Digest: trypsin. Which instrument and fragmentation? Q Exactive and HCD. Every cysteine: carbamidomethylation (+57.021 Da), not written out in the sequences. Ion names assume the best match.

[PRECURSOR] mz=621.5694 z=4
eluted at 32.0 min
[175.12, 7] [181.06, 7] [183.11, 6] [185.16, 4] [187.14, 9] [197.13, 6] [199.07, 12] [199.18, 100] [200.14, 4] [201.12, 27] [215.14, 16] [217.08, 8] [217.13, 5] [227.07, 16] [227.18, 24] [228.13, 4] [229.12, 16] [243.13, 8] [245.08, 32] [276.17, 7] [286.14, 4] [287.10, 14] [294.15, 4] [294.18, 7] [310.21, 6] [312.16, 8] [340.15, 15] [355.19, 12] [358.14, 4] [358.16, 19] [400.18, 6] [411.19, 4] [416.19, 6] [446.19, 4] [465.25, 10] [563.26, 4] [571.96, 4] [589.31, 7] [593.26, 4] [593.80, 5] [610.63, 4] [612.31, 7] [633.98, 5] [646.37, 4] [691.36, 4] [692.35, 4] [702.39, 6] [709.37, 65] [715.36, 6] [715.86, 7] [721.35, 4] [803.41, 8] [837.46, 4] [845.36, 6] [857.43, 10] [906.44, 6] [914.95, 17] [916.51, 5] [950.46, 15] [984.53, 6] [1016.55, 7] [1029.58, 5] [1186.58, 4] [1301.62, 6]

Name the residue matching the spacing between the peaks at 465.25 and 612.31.
A gap of 147.06 fits phenylalanine (F), residue mass 147.07.

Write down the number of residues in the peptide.
Residue count: 22.

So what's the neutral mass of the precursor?
2482.248 Da, from (m/z − 1.00728) × 4.

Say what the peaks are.
294.18 [y2]; 465.25 [y4]; 612.31 [y5]; 709.37 [y6]; 355.19 [y6^2]; 837.46 [y7]; 984.53 [y8]; 1186.58 [y10]; 593.80 [y10^2]; 1301.62 [y11]; 715.36 [y12^2]; 857.43 [y15^2]; 571.96 [y15^3]; 914.95 [y16^2]; 950.46 [y17^2]; 633.98 [y17^3]; 227.18 [b2]; 276.17 [y2-H2O]; 692.35 [y6-NH3]; 906.44 [y16-NH3^2]; 199.18 [a2]; 200.14 [int(NI-CO)]; 201.12 [int(DL-CO)]; 215.14 [int(IE-CO)]; 217.08 [int(ED-CO)]; 227.07 [int(ED-H2O)]; 228.13 [int(NI)]; 229.12 [int(DL)]; 243.13 [int(IE)]; 245.08 [int(ED)]; 287.10 [int(N(deam)GN)]; 340.15 [int(IED-H2O)]; 358.14 [int(AN(deam)GN)]; 358.16 [int(IED)]; 400.18 [int(N(deam)GNI)]; 416.19 [int(PFGN)]; 446.19 [int(KDSD)]; 563.26 [int(PFGNF)]; 715.86 [y12^2 M+1]

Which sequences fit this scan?
LIEDLAN(deam)GNIKDSDFKPFGNFK
Reliability: 98%

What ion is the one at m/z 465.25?
What appears at m/z 465.25 is y4, namely the last 4 residues (GNFK), charge 1+.

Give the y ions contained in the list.
y2, y4, y5, y6, y7, y8, y10, y11, y12, y15, y16 and y17.

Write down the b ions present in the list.
b2.